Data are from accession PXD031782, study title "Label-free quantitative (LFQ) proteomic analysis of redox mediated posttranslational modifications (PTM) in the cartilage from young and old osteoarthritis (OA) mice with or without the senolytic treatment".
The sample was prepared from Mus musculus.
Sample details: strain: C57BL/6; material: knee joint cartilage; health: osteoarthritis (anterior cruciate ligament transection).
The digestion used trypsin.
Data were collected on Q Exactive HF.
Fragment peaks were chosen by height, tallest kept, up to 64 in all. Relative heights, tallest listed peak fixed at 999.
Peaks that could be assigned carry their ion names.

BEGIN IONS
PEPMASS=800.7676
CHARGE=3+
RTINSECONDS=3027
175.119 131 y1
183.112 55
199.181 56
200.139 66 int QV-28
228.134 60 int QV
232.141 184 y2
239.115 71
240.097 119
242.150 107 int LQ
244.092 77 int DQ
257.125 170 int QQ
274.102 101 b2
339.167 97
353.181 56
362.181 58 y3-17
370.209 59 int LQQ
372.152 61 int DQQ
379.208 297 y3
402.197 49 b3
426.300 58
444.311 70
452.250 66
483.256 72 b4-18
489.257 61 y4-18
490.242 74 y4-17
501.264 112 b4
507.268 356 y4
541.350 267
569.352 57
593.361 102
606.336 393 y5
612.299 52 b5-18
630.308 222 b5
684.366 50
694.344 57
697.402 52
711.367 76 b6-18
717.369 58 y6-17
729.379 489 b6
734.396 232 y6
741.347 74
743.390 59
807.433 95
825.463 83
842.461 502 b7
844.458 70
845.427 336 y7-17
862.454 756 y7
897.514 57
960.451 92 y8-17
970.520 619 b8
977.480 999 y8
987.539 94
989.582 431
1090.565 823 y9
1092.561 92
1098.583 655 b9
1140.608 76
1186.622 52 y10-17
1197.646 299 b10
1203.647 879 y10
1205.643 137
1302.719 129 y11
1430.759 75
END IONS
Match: (+57.02)-TDKVEVLQQVLLDQQVQFGR
Estimated confidence: 70%
Other possibilities: another sequence or form 30%